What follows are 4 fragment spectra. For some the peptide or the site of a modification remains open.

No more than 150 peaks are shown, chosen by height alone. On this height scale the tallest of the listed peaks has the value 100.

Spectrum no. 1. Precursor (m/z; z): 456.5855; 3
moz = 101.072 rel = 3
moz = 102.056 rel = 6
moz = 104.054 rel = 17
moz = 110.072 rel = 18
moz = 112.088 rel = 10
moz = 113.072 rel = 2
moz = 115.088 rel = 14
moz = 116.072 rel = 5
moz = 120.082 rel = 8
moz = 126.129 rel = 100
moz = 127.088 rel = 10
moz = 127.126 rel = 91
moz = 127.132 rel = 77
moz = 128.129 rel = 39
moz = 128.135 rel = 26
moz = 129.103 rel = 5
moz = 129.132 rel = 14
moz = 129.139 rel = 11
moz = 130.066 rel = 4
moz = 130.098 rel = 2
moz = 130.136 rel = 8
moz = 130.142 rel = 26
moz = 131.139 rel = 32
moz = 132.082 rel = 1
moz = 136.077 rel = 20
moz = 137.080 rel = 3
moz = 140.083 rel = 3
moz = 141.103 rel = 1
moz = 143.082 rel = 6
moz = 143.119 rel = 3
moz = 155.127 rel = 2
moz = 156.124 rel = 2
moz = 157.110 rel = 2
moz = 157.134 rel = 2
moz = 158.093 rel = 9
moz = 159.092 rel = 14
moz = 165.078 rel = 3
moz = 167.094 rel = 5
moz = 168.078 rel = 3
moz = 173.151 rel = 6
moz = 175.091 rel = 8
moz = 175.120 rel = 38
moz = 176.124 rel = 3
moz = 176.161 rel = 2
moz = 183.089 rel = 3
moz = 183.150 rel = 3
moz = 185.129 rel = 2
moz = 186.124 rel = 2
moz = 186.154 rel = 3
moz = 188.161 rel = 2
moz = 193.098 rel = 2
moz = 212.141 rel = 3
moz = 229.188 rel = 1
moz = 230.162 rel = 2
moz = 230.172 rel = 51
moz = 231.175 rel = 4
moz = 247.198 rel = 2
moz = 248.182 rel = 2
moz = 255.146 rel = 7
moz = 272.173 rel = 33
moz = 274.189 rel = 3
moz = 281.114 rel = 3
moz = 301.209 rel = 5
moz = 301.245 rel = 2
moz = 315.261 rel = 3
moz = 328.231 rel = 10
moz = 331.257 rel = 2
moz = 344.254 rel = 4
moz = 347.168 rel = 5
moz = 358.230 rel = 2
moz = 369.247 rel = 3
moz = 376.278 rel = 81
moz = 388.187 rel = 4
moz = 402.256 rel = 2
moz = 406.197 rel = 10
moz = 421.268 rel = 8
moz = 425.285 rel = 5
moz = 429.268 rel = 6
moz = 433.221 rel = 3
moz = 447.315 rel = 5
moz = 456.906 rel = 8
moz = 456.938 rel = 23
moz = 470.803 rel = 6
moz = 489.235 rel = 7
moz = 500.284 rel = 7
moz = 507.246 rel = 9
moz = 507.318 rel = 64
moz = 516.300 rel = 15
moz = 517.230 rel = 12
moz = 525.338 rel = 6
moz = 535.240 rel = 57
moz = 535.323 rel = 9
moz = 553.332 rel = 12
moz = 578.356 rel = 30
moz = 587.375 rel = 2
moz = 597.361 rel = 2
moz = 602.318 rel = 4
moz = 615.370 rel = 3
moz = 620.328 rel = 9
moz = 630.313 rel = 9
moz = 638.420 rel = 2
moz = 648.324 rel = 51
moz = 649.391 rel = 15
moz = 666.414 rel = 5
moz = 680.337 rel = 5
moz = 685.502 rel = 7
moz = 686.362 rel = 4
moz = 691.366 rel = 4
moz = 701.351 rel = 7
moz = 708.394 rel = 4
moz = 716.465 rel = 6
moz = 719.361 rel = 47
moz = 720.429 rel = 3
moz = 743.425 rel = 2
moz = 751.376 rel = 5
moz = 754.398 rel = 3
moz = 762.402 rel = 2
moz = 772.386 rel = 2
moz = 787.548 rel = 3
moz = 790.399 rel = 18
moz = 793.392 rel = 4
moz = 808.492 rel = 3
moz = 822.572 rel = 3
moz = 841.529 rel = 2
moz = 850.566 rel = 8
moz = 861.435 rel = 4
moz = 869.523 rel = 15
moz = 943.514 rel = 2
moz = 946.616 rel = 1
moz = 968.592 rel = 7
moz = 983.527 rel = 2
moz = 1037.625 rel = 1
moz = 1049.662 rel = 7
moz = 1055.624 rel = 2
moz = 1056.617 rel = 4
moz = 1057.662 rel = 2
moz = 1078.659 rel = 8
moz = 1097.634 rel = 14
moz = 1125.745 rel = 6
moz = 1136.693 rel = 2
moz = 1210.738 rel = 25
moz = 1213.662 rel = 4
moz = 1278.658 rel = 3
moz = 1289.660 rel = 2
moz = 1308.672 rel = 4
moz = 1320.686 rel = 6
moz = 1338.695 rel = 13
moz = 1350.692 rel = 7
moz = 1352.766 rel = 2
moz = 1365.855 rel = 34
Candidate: (+229.16)-AQSVAGYLGDR as its M+2 isotope (prob. 0.70)
Peak annotations:
175.120 y1
347.168 y3
680.337 y6
751.376 y7
301.209 b1
429.268 b2
516.300 b3
615.370 b4
743.425 b6
157.110 y1-H2O
158.093 y1-NH3
597.361 b4-H2O
587.375 a4
101.072 Imm-Q
112.088 Imm-R-NH3
136.077 Imm-Y
230.172 whole tag
126.129 tag reporter
127.126 tag reporter
127.132 tag reporter
128.129 tag reporter
128.135 tag reporter
129.132 tag reporter
129.139 tag reporter
130.136 tag reporter
130.142 tag reporter
131.139 tag reporter
137.080 Imm-Y isotope
176.124 y1 isotope
231.175 whole tag isotope

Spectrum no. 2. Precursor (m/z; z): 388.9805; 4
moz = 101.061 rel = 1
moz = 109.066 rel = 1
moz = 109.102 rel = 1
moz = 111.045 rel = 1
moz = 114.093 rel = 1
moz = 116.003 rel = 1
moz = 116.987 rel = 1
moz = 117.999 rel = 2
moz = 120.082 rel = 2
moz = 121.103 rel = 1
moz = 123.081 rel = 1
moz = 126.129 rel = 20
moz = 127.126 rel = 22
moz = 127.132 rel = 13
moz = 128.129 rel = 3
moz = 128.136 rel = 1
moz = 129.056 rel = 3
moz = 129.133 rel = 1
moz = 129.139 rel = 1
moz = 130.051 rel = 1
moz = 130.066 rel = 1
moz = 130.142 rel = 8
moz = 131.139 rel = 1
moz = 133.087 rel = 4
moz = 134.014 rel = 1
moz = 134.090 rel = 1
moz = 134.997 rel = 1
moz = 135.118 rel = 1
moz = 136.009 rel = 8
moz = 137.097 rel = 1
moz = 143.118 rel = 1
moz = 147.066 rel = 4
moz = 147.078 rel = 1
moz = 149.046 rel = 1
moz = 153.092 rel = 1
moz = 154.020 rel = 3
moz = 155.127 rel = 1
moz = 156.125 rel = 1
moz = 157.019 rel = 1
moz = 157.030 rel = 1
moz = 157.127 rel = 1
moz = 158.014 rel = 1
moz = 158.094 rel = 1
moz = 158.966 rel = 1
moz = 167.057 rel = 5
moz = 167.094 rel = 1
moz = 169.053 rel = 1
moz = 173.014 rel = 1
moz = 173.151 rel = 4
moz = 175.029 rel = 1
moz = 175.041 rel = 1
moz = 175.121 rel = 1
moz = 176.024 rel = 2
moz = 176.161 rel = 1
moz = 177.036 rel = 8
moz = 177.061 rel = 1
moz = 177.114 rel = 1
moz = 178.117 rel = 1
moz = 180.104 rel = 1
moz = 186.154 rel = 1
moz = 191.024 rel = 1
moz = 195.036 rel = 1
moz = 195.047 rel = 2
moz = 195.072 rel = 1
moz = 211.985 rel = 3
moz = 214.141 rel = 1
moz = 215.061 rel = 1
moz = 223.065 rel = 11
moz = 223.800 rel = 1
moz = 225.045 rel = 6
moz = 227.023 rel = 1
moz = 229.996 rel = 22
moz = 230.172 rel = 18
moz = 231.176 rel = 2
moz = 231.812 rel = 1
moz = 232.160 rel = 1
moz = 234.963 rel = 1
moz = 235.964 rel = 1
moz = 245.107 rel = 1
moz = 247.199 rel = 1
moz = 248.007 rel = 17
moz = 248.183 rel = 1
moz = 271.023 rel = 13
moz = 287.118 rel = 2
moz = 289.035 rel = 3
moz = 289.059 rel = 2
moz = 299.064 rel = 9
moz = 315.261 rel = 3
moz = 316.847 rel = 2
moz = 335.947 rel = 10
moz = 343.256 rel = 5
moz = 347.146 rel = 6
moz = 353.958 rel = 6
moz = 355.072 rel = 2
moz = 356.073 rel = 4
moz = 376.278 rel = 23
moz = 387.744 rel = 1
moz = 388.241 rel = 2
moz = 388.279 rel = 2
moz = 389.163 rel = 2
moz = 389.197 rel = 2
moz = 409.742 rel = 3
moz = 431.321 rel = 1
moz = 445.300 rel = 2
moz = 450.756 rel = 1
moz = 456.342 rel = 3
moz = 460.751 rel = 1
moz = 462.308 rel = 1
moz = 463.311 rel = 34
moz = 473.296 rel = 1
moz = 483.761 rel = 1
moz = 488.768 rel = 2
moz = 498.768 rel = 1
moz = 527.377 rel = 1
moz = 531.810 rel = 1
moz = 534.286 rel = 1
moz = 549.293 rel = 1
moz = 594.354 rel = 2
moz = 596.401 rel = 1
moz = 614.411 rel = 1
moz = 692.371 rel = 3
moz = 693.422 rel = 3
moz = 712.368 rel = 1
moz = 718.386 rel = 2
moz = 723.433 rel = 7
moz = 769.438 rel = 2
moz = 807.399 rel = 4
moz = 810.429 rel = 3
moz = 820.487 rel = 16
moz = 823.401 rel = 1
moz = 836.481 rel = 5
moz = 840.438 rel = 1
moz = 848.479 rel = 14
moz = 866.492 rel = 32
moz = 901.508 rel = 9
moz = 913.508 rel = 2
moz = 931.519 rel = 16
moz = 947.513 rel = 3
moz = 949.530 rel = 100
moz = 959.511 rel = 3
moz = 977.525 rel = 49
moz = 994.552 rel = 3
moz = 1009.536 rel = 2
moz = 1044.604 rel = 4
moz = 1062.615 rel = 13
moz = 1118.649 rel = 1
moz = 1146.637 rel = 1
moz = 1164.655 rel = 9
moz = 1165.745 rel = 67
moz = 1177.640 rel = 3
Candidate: (+229.16)-IIASVPEISK(+229.16) + a calcium ion in place of two protons (+37.947 Da) (site open) (prob. 0.90)
Peak annotations:
376.278 y1
463.311 y2
232.160 y2++
840.438 y5
549.293 y8++
343.256 b1
456.342 b2
527.377 b3
614.411 b4
977.525 b7
1177.640 b9
445.300 y2-H2O
596.401 b4-H2O
959.511 b7-H2O
315.261 a1
949.530 a7
230.172 whole tag
126.129 tag reporter
127.126 tag reporter
127.132 tag reporter
128.129 tag reporter
128.136 tag reporter
129.133 tag reporter
129.139 tag reporter
130.142 tag reporter
131.139 tag reporter
231.176 whole tag isotope

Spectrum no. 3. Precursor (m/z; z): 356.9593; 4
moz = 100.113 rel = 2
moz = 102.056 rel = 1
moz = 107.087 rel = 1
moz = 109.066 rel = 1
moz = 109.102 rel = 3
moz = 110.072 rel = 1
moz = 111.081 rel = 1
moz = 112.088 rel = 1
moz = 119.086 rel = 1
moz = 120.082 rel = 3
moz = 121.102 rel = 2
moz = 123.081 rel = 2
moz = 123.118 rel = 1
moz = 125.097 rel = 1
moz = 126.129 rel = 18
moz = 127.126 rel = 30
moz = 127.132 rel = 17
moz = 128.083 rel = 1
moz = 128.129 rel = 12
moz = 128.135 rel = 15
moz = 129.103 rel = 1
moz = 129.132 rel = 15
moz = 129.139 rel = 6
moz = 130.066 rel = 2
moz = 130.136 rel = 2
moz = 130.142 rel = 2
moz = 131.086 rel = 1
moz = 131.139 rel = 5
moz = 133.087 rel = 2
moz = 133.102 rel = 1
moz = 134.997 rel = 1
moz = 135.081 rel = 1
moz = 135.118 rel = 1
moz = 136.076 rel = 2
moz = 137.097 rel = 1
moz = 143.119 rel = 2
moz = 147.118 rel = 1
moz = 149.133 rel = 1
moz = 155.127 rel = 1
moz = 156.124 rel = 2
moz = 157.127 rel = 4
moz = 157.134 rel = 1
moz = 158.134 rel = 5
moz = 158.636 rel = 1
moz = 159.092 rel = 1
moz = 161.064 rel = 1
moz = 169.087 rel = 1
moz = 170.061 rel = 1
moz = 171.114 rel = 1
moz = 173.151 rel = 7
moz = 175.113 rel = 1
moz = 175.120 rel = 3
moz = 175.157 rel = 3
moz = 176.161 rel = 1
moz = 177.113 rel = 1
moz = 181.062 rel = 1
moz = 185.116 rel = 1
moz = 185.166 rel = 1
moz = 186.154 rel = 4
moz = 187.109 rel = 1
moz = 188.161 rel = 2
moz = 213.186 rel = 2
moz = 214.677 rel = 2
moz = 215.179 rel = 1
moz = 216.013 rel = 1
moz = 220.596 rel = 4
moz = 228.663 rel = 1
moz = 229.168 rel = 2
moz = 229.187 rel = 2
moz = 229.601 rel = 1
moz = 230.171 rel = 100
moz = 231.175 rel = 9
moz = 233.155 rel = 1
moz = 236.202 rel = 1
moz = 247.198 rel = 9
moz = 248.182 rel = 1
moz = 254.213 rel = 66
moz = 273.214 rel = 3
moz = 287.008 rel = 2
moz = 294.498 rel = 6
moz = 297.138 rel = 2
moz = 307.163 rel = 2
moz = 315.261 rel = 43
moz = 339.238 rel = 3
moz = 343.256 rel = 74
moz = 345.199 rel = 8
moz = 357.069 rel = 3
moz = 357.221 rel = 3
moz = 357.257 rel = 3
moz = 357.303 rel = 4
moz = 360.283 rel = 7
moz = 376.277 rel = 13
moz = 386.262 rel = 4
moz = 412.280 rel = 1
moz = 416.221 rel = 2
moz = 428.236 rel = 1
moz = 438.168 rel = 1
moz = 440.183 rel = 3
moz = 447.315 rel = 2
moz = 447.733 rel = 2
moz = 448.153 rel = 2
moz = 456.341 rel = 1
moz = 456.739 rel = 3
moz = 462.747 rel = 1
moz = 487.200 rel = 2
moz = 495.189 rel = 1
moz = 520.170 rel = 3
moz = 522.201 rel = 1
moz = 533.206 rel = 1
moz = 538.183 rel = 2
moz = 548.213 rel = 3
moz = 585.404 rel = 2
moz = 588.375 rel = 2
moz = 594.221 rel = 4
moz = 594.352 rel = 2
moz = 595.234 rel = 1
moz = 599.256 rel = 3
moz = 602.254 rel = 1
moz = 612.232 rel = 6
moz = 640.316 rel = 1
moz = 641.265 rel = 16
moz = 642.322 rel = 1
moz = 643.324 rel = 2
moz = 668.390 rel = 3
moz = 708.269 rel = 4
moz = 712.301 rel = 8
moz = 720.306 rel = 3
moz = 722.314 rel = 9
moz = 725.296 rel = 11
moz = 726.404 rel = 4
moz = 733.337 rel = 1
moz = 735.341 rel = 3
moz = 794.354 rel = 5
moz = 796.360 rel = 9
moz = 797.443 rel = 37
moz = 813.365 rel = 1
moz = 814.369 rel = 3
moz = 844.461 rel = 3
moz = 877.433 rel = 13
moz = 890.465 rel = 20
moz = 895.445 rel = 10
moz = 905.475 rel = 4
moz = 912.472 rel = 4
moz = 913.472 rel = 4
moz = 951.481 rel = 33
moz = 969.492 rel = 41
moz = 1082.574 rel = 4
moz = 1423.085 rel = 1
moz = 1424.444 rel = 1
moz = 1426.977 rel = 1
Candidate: unidentified

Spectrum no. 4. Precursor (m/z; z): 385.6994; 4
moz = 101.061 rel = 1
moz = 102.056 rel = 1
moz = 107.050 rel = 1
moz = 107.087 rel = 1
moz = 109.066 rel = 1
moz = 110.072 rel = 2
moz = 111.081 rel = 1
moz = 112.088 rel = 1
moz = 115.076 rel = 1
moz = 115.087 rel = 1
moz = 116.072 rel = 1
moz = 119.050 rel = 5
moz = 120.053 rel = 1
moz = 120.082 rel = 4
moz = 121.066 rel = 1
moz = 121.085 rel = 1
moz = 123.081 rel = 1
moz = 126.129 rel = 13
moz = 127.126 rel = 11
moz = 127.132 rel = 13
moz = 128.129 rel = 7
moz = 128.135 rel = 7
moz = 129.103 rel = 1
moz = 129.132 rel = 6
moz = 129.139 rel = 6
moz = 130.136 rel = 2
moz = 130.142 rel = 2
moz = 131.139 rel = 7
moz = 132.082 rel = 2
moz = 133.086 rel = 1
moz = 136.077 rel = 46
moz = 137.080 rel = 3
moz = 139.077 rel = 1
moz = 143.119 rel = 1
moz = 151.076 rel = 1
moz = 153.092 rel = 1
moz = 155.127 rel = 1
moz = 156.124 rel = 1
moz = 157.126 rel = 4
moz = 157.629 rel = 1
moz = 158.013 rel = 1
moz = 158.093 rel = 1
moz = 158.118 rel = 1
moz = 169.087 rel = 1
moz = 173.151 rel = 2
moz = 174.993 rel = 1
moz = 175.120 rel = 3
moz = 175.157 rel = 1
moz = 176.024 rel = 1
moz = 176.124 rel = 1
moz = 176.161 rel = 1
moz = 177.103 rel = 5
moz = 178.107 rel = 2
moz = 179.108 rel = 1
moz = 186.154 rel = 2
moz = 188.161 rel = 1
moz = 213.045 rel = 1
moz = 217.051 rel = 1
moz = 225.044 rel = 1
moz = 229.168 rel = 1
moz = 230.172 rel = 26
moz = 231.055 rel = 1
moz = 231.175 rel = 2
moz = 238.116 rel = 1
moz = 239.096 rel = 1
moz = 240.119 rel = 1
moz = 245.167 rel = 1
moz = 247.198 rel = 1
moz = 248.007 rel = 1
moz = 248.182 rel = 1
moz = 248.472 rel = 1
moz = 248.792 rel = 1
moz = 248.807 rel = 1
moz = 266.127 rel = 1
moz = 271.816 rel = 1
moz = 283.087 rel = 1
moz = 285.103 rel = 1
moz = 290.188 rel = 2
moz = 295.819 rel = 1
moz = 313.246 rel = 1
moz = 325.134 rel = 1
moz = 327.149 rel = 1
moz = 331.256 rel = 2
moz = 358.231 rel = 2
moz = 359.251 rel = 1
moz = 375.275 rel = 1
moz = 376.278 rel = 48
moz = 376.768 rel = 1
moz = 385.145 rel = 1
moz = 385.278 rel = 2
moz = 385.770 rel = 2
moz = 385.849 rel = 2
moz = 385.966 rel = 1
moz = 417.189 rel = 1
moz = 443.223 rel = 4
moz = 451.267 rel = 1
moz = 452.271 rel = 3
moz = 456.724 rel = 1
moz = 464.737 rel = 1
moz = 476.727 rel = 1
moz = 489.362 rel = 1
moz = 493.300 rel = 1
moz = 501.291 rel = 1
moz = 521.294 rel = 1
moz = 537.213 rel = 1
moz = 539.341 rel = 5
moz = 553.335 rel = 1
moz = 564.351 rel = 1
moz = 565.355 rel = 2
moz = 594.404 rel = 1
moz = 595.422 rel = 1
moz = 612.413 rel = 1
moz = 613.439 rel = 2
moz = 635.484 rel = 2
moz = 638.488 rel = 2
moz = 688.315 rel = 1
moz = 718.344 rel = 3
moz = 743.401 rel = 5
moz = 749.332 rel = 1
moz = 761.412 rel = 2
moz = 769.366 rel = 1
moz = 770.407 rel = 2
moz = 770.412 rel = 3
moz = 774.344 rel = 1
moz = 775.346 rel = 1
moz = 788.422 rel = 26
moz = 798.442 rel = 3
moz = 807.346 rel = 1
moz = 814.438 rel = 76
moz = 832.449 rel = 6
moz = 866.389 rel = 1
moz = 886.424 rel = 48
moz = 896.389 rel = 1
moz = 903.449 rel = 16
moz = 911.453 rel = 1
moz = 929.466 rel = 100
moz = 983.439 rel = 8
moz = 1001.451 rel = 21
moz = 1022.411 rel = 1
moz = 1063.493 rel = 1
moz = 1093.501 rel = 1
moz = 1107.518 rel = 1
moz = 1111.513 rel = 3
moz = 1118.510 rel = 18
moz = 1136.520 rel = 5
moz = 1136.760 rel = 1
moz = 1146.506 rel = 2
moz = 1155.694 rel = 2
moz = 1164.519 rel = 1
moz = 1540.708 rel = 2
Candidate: (+229.16)-QYVIDDYK(+229.16) with a calcium ion in place of two protons (+37.947 Da) (unlocalised) (prob. 0.90)
Peak annotations:
376.278 y1
539.341 y2
807.346 y4
358.231 b1
521.294 b2
886.424 b5
1001.451 b6
1164.519 b7
359.251 y1-NH3
983.439 b6-H2O
1146.506 b7-H2O
493.300 a2
1136.520 a7
136.077 Imm-Y
230.172 whole tag
126.129 tag reporter
127.126 tag reporter
127.132 tag reporter
128.129 tag reporter
128.135 tag reporter
129.132 tag reporter
129.139 tag reporter
130.136 tag reporter
130.142 tag reporter
131.139 tag reporter
137.080 Imm-Y isotope
231.175 whole tag isotope

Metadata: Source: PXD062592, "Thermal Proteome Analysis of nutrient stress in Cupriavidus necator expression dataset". The sample comes from Cupriavidus necator H16. Digested with trypsin. Run on Q Exactive. Where isotope peaks gave a fragment's charge, it was converted to its singly charged m/z.